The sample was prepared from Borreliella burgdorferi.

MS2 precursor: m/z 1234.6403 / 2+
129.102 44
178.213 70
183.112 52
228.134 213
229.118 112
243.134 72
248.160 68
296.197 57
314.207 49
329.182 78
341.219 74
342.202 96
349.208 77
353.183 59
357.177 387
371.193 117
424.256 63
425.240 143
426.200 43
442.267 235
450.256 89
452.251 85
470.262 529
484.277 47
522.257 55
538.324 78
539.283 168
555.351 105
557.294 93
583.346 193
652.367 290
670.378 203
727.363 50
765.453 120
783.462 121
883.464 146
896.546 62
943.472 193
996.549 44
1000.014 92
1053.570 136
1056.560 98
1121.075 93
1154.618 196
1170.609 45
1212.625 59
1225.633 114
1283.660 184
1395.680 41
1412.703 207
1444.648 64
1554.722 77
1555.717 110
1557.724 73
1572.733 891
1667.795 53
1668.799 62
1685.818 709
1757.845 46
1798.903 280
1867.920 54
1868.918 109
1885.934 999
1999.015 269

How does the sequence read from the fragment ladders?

The precursor appears at m/z 1234.6403 with charge 2+; its neutral mass is 2467.266 Da.

y-ion ladder, read starting at the C-terminus, from H2O plus a proton (19.018):
y2 248.160: +229.142 = maybe K + T; order not shown
y3 349.208: +101.048 = T
y4 450.256: +101.048 = T
y6 727.363: +277.107 = maybe N + Y; order not shown
y7 883.464: +156.101 = R
y8 996.549: +113.085 = L/I
y9 1053.570: +57.021 = G
y10 1154.618: +101.048 = T
y11 1283.660: +129.042 = E
y12 1412.703: +129.043 = E
y13 1572.733: +160.030 = C(+57.02)
y14 1685.818: +113.085 = L/I
y15 1798.903: +113.085 = L/I
y16 1885.934: +87.031 = S
y17 1999.015: +113.081 = L/I
Intact peptide (MH+) less the final y ion: 469.26 = a gap, left open

b-ion series, N-terminus onward, starting at 1.007 (a proton):
b 228.134: +227.127 = maybe A + R, or L/I + N, or Q + V; order not shown
b 357.177: +129.043 = E
b 470.262: +113.085 = L/I
b 583.346: +113.084 = L/I
b 670.378: +87.032 = S
b 783.462: +113.084 = L/I
b 896.546: +113.084 = L/I

So far the sequence reads <gap 227.127>ELLSLLC[+57.0215]EETGLR<gap 277.107>TT<gap 229.142>, with masses in place of the unread parts. Read L as L or I.

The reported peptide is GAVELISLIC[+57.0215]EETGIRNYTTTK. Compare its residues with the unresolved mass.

GAV weighs 227.127, for the gap of 227.127.
NY weighs 277.106, for the gap of 277.107.
TK weighs 229.143, for the gap of 229.142.
Calculated mass 2467.263 Da; observed 2467.266 Da.

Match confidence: confident, 99%
Matched peaks: 129.102 y1-18; 228.134 b3; 229.118 internal VE; 243.134 internal EL; 248.160 y2; 296.197 internal LIS-18; 314.207 internal LIS; 329.182 a4; 342.202 internal VEL; 349.208 y3; 357.177 b4; 442.267 a5; 450.256 y4; 452.251 b5-18; 470.262 b5; 555.351 a6; 583.346 b6; 652.367 b7-18; 670.378 b7; 727.363 y6; 765.453 b8-18; 783.462 b8; 883.464 y7; 896.546 b9; 943.472 y16^2+; 996.549 y8; 1000.014 y17^2+; 1053.570 y9; 1121.075 y19^2+; 1154.618 y10; 1170.609 y20^2+; 1225.633 parent-18^2+; 1283.660 y11; 1395.680 y12-17; 1412.703 y12; 1554.722 y13-18; 1555.717 y13-17; 1572.733 y13; 1667.795 y14-18; 1668.799 y14-17; 1685.818 y14; 1798.903 y15; 1867.920 y16-18; 1868.918 y16-17; 1885.934 y16; 1999.015 y17